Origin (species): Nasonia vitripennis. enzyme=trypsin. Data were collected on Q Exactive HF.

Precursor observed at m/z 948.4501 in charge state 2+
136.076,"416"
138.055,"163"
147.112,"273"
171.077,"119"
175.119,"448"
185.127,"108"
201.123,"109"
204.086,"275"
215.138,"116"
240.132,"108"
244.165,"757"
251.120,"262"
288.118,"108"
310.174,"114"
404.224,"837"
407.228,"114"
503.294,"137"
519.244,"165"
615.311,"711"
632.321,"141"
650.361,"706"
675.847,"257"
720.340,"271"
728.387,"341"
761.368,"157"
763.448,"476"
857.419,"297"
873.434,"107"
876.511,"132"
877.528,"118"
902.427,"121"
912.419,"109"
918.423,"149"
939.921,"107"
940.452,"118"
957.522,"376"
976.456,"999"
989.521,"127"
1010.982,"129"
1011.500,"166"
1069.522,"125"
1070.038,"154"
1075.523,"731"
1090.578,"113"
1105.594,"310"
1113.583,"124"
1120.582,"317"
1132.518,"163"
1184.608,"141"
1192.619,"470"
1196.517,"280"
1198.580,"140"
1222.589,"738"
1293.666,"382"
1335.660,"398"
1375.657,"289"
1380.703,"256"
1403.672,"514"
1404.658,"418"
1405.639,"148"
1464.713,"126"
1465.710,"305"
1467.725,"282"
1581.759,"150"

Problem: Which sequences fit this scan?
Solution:
* GSTGEELFVSQELNEEK (prob. 0.99)

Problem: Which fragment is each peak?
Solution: 147.112: y1; 288.118: TGE internal; 519.244: y4; 632.321: y5; 761.368: y6; 902.427: b9-H2O; 939.921: precursor-NH3²⁺; 976.456: y8; 1075.523: y9; 1222.589: y10; 1335.660: y11; 1464.713: y12

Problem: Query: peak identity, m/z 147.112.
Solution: The peak at m/z 147.112 is assigned to y1, which represents the last residue (K), charge 1+.

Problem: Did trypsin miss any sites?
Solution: Count: 0.

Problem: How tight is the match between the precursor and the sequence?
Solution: Calculated m/z 948.4471 implies an error of +3.2 ppm.